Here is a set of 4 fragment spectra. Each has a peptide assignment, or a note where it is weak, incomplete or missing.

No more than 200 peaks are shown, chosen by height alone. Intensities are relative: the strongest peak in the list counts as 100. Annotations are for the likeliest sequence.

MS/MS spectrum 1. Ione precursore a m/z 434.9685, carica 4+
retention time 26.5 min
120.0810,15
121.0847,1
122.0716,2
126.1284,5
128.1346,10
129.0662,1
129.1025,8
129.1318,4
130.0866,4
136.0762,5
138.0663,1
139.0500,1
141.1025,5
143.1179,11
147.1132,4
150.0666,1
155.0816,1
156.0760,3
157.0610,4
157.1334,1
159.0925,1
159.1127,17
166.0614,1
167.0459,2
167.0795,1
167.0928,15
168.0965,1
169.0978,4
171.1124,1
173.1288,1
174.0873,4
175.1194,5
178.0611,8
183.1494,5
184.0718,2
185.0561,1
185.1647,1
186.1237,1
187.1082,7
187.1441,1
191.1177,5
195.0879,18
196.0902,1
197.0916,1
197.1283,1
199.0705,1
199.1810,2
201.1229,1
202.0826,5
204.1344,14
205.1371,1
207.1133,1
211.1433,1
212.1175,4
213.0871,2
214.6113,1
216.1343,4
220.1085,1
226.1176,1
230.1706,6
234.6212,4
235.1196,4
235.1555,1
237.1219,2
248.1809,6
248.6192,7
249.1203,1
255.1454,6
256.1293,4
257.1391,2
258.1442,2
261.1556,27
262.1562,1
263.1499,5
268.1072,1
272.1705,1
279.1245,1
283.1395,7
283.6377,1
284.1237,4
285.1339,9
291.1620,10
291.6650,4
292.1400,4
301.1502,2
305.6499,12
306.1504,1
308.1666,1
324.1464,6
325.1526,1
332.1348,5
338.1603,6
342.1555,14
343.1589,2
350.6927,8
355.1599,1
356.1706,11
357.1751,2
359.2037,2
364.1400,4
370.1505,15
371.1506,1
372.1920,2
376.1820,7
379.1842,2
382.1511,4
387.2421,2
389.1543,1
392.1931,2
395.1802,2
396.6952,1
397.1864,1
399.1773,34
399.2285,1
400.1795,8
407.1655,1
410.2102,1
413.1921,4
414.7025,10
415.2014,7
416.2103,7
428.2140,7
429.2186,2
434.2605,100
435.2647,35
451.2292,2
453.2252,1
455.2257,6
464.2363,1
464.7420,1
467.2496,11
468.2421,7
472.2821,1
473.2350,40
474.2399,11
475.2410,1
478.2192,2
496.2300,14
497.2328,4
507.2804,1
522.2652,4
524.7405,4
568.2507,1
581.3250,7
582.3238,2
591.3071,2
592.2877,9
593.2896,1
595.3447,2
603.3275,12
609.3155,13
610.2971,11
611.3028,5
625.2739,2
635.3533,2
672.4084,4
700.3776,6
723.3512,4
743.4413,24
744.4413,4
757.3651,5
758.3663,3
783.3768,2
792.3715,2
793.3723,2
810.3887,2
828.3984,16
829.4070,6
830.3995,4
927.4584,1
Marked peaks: imm(F) 120.0810, imm(F) isotope 121.0847, y1-H2O 129.1025, y1-NH3 130.0866, int. VA-CO 143.1179, y1 147.1132, int. GP 155.0816, a2 167.0928, a2 isotope 168.0965, int. VA 171.1124, int. NS-CO 174.0873, int. PI-CO 183.1494, int. NS-H2O 184.0718, y2-H2O 186.1237, y2-NH3 187.1082, b2 195.0879, b2 isotope 196.0902, int. NS 202.0826, y2 204.1344, y2 isotope 205.1371, int. PI 211.1433, int. HP 235.1196, y4^2 237.1219, b5^2 248.6192, b5^2 isotope 249.1203, int. HF-CO 257.1391, int. SVA 258.1442, int. NSV-H2O 283.1395, int. HF 285.1339, int. NSV 301.1502, y5^2 305.6499, y5^2 isotope 306.1504, b3-H2O 324.1464, b3-H2O isotope 325.1526, b3 342.1555, b3 isotope 343.1589, int. AFH 356.1706, int. AFH isotope 357.1751, y3 376.1820, y6^2 379.1842, b8-H2O^2 396.6952, b8-NH3^2 397.1864, b4 399.1773, b4 isotope 400.1795, int. HPD(cam) 407.1655, y7^2 414.7025, y7^2 isotope 415.2014, int. AFHP 453.2252, b9^2 455.2257, y8^2 464.2363, y8^2 isotope 464.7420, y4 473.2350, y4 isotope 474.2399, y4 2nd isotope 475.2410, b5-H2O 478.2192, b5 496.2300, b5 isotope 497.2328, int. PINSVA 582.3238, b6-H2O 591.3071, y5-H2O 592.2877, y5-H2O isotope 593.2896, b6 609.3155, y5 610.2971, y5 isotope 611.3028, b7 723.3512, y6 757.3651, y6 isotope 758.3663, b8-H2O 792.3715, b8-NH3 793.3723, b8 810.3887, y7 828.3984, y7 isotope 829.4070, y8 927.4584
Possible peptides:
1) GHFGPINSVAFHPD(cam)GK 55%
2) GHFGPINSVAFHPDGK(cam) 10%
Too few site-determining ions to place the modification firmly.

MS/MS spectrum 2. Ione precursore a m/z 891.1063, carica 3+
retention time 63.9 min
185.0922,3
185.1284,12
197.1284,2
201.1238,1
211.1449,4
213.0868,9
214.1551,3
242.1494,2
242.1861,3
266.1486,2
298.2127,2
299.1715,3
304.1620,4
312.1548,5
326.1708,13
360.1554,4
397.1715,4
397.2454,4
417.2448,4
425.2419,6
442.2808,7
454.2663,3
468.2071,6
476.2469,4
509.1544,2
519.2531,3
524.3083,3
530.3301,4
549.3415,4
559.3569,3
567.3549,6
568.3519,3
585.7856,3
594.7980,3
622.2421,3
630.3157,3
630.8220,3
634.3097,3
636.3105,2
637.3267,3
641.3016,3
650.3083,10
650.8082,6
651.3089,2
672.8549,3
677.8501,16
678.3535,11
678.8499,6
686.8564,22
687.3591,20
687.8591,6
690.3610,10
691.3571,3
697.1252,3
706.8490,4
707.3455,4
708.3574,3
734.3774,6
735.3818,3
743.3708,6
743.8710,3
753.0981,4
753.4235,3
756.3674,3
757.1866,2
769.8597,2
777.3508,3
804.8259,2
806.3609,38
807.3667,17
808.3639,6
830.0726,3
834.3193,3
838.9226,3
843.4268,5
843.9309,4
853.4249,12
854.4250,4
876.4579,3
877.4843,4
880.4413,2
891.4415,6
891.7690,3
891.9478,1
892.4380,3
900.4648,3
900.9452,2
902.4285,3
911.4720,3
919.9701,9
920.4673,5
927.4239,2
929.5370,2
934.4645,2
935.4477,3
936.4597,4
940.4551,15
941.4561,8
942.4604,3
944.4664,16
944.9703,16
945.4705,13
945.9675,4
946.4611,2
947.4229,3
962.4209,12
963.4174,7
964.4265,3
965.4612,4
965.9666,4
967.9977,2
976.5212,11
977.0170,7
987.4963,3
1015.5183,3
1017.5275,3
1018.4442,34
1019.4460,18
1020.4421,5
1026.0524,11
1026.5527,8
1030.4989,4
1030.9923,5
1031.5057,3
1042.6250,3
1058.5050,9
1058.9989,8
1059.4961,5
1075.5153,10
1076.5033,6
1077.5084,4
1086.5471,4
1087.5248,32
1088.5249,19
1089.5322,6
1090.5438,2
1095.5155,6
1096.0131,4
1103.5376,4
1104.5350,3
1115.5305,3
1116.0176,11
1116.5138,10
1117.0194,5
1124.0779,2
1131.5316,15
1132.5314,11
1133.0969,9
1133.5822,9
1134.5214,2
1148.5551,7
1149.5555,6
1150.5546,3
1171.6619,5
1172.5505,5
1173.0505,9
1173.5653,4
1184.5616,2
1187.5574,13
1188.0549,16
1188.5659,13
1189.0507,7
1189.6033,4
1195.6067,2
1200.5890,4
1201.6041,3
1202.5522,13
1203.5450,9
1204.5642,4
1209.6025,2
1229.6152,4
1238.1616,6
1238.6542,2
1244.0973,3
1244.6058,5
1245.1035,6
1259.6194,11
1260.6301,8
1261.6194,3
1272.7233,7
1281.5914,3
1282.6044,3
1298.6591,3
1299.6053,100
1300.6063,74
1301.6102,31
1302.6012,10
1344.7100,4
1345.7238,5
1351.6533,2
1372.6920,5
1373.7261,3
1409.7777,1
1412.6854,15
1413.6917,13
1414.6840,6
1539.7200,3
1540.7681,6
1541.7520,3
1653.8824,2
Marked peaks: int. DP-CO 185.0922, b2 185.1284, int. LP 211.1449, int. DP 213.0868, int. LK 242.1861, b3 298.2127, int. IGQ 299.1715, y2 304.1620, int. LPD 326.1708, int. PDF 360.1554, y3 417.2448, int. KLPD 454.2663, int. PD(na)LK 476.2469, y4 530.3301, b12^2 630.3157, b12^2 isotope 630.8220, y10-H2O^2 641.3016, y10^2 650.3083, y10^2 isotope 650.8082, y10^2 2nd isotope 651.3089, b13-H2O^2 677.8501, b13-H2O^2 isotope 678.3535, b13-H2O^2 2nd isotope 678.8499, b13^2 686.8564, b13^2 isotope 687.3591, b13^2 2nd isotope 687.8591, y5 690.3610, y11^2 706.8490, y11^2 isotope 707.3455, y6 853.4249, y6 isotope 854.4250, b17-H2O^2 900.9452, y7 940.4551, y7 isotope 941.4561, y7 2nd isotope 942.4604, y15^2 944.4664, y15^2 isotope 944.9703, y15^2 2nd isotope 945.4705, y15^2 3rd isotope 945.9675, b10 1018.4442, b10 isotope 1019.4460, b10 2nd isotope 1020.4421, y17^2 1030.4989, y17^2 isotope 1030.9923, y8 1087.5248, y8 isotope 1088.5249, y8 2nd isotope 1089.5322, y8 3rd isotope 1090.5438, a11 1103.5376, a11 isotope 1104.5350, b11 1131.5316, b11 isotope 1132.5314, y20^2 1187.5574, y20^2 isotope 1188.0549, y20^2 2nd isotope 1188.5659, y9 1202.5522, y9 isotope 1203.5450, y21^2 1244.0973, y21^2 isotope 1244.6058, y21^2 2nd isotope 1245.1035, b12 1259.6194, b12 isotope 1260.6301, y10-H2O 1281.5914, y10-H2O isotope 1282.6044, y10 1299.6053, y10 isotope 1300.6063, y10 2nd isotope 1301.6102, y11 1412.6854, y11 isotope 1413.6917, y11 2nd isotope 1414.6840, y13 1653.8824
Possible peptides:
1) ALIGQEGDPDLKLPDFSYC(cam)ILER plus a sodium ion in place of a proton (+21.982 Da), site not determined 90%

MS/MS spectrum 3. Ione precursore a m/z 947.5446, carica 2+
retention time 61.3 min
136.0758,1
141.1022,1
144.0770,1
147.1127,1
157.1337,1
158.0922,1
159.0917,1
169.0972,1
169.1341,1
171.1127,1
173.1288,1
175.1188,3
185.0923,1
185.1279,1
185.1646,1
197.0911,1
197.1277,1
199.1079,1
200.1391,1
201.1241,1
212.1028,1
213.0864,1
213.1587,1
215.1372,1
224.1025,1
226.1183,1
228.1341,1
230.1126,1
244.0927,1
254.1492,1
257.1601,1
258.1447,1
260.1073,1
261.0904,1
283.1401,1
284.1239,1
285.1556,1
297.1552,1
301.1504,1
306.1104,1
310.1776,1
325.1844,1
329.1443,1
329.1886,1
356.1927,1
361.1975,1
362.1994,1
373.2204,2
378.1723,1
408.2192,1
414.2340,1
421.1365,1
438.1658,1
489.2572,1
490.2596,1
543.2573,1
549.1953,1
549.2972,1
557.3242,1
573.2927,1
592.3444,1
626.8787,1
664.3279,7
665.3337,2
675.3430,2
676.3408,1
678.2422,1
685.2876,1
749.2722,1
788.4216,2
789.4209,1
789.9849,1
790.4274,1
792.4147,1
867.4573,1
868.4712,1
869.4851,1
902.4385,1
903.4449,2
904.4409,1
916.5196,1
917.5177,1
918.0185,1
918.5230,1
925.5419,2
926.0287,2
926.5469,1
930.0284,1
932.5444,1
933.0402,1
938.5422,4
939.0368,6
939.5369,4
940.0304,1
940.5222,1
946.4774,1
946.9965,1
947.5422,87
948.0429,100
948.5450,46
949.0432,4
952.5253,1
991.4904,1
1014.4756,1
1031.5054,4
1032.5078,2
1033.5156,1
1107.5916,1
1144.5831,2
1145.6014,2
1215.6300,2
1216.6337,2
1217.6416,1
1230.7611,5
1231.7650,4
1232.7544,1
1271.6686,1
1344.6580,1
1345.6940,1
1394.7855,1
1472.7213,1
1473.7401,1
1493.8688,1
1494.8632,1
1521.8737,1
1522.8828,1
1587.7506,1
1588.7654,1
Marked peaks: none
Possible peptides: unidentified

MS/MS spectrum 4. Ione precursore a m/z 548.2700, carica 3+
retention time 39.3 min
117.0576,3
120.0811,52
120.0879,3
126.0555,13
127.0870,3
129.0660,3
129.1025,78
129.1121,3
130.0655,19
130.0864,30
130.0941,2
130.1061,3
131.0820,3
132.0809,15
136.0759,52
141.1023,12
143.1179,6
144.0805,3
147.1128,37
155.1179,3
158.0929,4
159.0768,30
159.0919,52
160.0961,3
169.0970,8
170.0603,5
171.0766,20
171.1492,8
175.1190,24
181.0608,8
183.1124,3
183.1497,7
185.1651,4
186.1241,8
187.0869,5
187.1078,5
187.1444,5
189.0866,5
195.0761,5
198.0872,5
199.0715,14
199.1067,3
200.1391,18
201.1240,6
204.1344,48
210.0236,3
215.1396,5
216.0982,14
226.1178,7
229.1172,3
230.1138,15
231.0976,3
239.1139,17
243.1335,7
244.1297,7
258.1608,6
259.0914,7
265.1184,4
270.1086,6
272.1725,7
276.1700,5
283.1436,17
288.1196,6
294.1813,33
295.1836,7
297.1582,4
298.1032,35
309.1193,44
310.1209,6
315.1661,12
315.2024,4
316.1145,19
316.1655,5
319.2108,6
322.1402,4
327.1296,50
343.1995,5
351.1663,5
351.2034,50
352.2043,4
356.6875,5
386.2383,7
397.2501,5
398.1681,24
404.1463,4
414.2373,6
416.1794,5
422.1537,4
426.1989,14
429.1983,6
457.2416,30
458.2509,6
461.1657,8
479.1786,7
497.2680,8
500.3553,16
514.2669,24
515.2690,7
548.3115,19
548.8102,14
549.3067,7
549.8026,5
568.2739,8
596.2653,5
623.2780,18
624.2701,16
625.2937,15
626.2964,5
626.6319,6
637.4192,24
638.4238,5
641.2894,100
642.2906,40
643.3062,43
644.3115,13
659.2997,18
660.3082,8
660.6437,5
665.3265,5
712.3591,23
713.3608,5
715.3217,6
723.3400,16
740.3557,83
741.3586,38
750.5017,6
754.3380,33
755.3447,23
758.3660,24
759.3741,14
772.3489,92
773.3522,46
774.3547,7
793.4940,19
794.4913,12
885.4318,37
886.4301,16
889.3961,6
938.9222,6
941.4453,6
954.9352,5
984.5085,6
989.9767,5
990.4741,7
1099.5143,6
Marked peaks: imm(F) 120.0811, y1-H2O 129.1025, y1-NH3 130.0864, imm(Y) 136.0759, y1 147.1128, a2 189.0866, int. SQ-H2O 198.0872, b2-H2O 199.0715, int. AK 200.1391, int. IE-CO 215.1396, int. SQ 216.0982, int. IE 243.1335, int. KD 244.1297, y2-H2O 276.1700, int. EE(cam)-CO 288.1196, y2 294.1813, y2 isotope 295.1836, int. EE(cam)-H2O 298.1032, int. AKD 315.1661, int. EE(cam) 316.1145, b3-H2O 327.1296, int. KDV 343.1995, b4-H2O 398.1681, b4 416.1794, int. IEE(cam) 429.1983, y3 457.2416, int. EE(cam)Y-H2O 461.1657, int. EE(cam)Y 479.1786, y4-H2O 625.2937, y4-H2O isotope 626.2964, b6-H2O 641.2894, b6-H2O isotope 642.2906, y4 643.3062, y4 isotope 644.3115, b6 659.2997, b6 isotope 660.3082, b7-H2O 740.3557, b7-H2O isotope 741.3586, y5-H2O 754.3380, y5-H2O isotope 755.3447, b7 758.3660, b7 isotope 759.3741, y5 772.3489, y5 isotope 773.3522, y5 2nd isotope 774.3547, y6 885.4318, y6 isotope 886.4301, y7 984.5085, y8 1099.5143
Possible peptides:
1) ESQAKDVIEE(cam)YFK 70%

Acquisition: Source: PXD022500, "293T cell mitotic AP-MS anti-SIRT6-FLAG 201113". Sample origin: Homo sapiens. Recorded for this sample: strain: HEK293T; material: cells; treatment: paclitaxel (mitotic arrest); time: mitosis; medium: DMEM with 10% fetal bovine serum; extract: anti-FLAG immunoprecipitation, in-gel digest. Cleavage enzyme: trypsin. Instrument: Q Exactive HF; fragmentation: HCD.